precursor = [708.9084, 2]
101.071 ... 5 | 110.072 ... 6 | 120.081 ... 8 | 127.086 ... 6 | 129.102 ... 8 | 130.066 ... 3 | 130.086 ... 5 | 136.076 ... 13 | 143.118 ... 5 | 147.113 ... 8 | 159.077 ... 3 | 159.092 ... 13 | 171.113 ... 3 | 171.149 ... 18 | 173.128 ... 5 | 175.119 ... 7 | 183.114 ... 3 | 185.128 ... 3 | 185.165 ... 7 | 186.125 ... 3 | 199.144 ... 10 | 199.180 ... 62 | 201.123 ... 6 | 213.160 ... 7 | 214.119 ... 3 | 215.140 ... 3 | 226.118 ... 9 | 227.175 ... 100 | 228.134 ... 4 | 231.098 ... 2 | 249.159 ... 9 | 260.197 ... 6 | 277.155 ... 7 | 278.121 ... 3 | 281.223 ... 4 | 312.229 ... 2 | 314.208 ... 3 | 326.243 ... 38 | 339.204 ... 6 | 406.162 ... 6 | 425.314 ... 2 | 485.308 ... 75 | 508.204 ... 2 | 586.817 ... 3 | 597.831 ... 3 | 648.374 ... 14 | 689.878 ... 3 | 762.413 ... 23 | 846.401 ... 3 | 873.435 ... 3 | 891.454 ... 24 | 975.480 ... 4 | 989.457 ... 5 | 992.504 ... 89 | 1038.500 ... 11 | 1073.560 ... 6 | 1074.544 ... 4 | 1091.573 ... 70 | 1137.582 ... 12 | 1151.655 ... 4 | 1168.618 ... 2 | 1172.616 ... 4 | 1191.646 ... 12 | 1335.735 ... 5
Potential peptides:
1. LLVVTENYPQLK (99%)
Modifications: none
Monoisotopic mass: 1415.8024 Da
Backbone bonds with an ion: 9 of 11
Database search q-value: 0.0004
Measured neutral mass: 1415.802 Da
Interpreted peaks: 147.113: y1, 260.197: y2, 485.308: y4, 648.374: y5, 762.413: y6, 891.454: y7, 992.504: y8, 1091.573: y9, 227.175: b2, 326.243: b3, 425.314: b4, 129.102: y1-H2O, 130.086: y1-NH3, 975.480: y8-NH3, 1073.560: y9-H2O, 1074.544: y9-NH3, 586.817: y10-H2O^2+, 199.180: a2, 171.149: internal VV-CO, 173.128: internal VT-CO, 183.114: internal VT-H2O, 185.165: internal LV-CO, 199.144: internal VV, 201.123: internal VT, 213.160: internal LV, 226.118: internal PQ, 231.098: internal TE, 312.229: internal LVV, 339.204: internal PQL, 508.204: internal TENY, 101.071: immonium Q, 136.076: immonium Y

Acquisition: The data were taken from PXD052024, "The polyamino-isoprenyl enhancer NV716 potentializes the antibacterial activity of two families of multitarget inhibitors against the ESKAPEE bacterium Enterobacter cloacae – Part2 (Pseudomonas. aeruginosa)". organism=Pseudomonas aeruginosa BWHPSA046. Recorded for this sample: strain: PAO1; material: total cell lysate; extract: streptavidin enrichment of desthiobiotin-clicked proteins. Enzyme used for proteolysis: trypsin. MS used: Q Exactive Plus. The software merged each recognised isotope cluster into one peak at charge 1.